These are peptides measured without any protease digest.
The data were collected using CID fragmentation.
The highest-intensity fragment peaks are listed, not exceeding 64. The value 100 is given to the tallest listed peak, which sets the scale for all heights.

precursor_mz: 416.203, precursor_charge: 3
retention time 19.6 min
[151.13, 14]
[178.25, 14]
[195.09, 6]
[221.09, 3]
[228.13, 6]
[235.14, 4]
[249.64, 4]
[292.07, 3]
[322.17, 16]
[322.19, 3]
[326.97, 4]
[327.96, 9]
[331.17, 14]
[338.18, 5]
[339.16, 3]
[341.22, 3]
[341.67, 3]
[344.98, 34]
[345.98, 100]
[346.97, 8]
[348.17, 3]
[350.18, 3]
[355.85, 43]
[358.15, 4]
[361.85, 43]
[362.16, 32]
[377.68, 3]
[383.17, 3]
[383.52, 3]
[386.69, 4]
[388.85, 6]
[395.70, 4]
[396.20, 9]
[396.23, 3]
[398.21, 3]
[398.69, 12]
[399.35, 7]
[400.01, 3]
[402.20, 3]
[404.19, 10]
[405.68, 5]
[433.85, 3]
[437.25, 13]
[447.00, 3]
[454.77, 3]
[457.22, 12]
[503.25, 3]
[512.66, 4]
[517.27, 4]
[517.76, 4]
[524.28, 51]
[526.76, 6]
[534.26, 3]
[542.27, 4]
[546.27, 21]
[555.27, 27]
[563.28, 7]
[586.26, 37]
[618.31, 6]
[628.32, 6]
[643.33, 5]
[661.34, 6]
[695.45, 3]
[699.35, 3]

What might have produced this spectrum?
HGYVEHSVRY
Certainty: confident, 99%

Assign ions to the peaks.
y2 (338.18), y3 (437.25), y4 (524.28), y5 (661.34), y5^2 (331.17), y6^2 (395.70), y8^2 (526.76), y9^2 (555.27), b2 (195.09), b3 (358.15), b4 (457.22), b5 (586.26), b6^2 (362.16), b7^2 (405.68), y5-18 (643.33), y5-18^2 (322.17), y6-18^2 (386.69), y8-18^2 (517.76), y9-18^2 (546.27)

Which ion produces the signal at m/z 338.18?
Ion: y2. m/z: 338.18. Corresponds to the last 2 residues (RY), charge 1+.

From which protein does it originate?
Haptoglobin (HP, P00738), residues 41 to 50.

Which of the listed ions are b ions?
b2, b3, b4, b5, b6 and b7.

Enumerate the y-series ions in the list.
y2, y3, y4, y5, y6, y8 and y9.